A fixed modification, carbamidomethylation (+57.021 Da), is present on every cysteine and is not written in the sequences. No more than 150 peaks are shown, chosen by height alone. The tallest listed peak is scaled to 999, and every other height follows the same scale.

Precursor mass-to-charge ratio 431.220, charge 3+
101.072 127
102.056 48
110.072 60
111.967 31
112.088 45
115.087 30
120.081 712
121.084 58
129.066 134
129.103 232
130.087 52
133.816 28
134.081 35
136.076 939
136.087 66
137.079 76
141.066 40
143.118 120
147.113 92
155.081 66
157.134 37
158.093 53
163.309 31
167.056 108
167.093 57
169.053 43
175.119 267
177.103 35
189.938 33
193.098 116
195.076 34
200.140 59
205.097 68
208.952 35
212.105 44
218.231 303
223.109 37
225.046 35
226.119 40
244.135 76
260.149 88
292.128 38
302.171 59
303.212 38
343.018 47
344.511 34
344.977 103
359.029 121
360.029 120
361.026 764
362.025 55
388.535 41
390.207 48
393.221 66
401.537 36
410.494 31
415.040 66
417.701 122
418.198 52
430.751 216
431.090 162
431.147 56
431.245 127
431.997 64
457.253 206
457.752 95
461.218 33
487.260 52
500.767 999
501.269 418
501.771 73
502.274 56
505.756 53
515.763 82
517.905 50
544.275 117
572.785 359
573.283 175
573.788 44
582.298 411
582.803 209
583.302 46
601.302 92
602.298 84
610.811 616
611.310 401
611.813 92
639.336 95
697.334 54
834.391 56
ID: AGYSQR[Dimethyl]GGPGSAR
Certainty: 90%
Other candidates: none
Formula: C53H86N20O18
Intensity explained: 50%
Order taken from the database: G10-A12
Fragment annotation:
101.072: a2
112.088: imm. R-NH3
129.066: b2
136.076: imm. Y
137.079: imm. Y iso1
155.081: int. GP
158.093: y1-NH3
175.119: y1
212.105: int. GGP
244.135: y5^2
292.128: b3
388.535: y11^3
390.207: y4
393.221: y8^2
457.253: y9^2
457.752: y9^2 iso1
487.260: y5
500.767: y10^2
501.269: y10^2 iso1
501.771: y10^2 iso2
502.274: y10^2 iso3
544.275: y6
582.298: y11^2
582.803: y11^2 iso1
583.302: y11^2 iso2
601.302: y7
602.298: y12-NH3^2
610.811: y12^2
611.310: y12^2 iso1
611.813: y12^2 iso2

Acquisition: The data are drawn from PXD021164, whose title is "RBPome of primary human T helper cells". Sample species: Homo sapiens. Sample details: material: CD4+ T helper cells (TH0 culture); treatment: UV crosslinking; extract: oligo-dT RNA interactome capture eluate, RNase treated. The protease here was trypsin. Fragment spectra were generated by HCD and measured on Q Exactive HF.